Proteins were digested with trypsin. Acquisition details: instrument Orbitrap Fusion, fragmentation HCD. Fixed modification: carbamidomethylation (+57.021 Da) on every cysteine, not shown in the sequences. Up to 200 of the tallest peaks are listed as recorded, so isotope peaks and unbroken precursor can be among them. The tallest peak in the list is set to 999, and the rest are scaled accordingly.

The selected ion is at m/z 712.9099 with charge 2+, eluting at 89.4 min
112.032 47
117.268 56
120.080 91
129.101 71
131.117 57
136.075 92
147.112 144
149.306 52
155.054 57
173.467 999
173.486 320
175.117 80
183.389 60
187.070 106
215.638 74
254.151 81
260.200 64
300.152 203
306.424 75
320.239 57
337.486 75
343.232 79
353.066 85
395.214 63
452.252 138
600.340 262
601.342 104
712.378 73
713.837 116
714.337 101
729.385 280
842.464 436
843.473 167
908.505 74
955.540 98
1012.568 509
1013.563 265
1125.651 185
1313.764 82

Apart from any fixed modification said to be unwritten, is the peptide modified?
No, there is none to report.

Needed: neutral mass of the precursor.
1423.805 Da, where the mass equals 2 times (m/z − 1.00728).

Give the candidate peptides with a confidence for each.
{"EGILGLIEPINTR": "99%"}

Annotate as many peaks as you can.
y9 1012.57 | y7 842.46 | y6 729.39 | y9 M+1 1013.56 | y5 600.34 | b3 300.15 | y10 1125.65 | y7 M+1 843.47 | b2 187.07 | y5 M+1 601.34 | y8 955.54 | y1 175.12